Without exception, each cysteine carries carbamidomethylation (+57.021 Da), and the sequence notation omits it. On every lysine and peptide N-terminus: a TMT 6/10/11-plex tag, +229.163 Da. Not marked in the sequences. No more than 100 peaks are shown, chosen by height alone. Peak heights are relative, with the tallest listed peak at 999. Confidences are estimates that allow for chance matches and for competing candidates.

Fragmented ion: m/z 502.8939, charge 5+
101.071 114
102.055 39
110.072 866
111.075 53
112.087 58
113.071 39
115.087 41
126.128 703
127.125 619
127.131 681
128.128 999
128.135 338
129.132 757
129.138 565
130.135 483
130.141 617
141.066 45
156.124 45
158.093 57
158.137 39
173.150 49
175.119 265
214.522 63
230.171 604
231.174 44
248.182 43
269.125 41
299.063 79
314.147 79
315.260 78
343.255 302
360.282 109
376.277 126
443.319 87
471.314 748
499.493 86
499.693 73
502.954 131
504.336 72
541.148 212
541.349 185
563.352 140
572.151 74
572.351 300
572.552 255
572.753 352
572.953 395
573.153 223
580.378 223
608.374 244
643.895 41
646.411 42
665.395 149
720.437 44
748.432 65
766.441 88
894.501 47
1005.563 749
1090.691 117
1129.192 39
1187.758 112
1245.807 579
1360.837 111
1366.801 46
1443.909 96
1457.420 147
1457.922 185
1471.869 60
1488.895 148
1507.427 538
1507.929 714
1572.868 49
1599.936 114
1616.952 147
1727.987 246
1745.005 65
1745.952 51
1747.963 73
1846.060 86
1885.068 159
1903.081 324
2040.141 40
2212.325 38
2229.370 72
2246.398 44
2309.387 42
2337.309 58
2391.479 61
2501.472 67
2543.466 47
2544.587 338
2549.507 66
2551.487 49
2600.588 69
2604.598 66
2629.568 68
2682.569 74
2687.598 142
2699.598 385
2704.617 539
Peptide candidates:
#1 LQHGTQQQDLNKKER (0.99)
PTMs: only the fixed ones; Calculated monoisotopic mass: 2509.4334 Da; Mass error: -0.1 ppm; Explained intensity: 59%; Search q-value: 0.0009; Protein match: Telomeric repeat-binding factor 1 (TERF1, P54274); Residues: 326-340; Observed mass: 2509.433 Da
Fragment assignments: 128.13: reporter, 110.07: imm(H), 129.13: reporter, 471.31: b2, 126.13: reporter, 127.13: reporter, 127.13: reporter, 130.14: reporter, 230.17: cleaved tag, 1245.81: y6, 129.14: reporter, 130.14: reporter, 128.14: reporter, 1903.08: y12, 343.26: b1, 175.12: y1, 1727.99: y10-NH3, 608.37: b3, 580.38: a3, 1885.07: y12-H2O, 665.40: b4, 1488.90: y8, 1616.95: y9, 101.07: imm(Q), 1599.94: y9-NH3, 1360.84: y7, 766.44: b5, 443.32: a2, 1846.06: y11, 499.49: parent-NH3⁵⁺, 315.26: a1, 499.69: parent-NH3⁵⁺ M+1, 748.43: b5-H2O, 1745.01: y10, 1471.87: y8-NH3, 112.09: imm(R-NH3), 158.09: y1-NH3, 111.08: imm(H) M+1, 894.50: b6, 231.17: cleaved tag M+1, 2040.14: y13, 102.06: imm(E)

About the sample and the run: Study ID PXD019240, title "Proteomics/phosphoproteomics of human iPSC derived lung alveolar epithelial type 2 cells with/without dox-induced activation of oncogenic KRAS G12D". Organism of origin: Homo sapiens. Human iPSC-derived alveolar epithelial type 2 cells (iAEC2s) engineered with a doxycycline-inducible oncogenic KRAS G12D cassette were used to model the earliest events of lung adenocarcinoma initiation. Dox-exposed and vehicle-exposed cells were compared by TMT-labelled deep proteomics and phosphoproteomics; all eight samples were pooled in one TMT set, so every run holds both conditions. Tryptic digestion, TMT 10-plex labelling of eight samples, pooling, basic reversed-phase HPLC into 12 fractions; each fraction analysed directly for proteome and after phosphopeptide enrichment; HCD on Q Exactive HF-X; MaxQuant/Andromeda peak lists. Conditions of this sample: strain: iPSC line with NKX2-1 GFP and SFTPC tdTomato reporters; material: iPSC-derived alveolar epithelial type 2 cells; genotype: doxycycline-inducible KRAS G12D in AAVS1; extract: whole proteome; tmt mix: doxycycline vs vehicle. For digestion, trypsin was used. Data were collected on Q Exactive HF-X. Peaks come from MaxQuant's processed lists, in which most multiply charged fragments are given as 1+.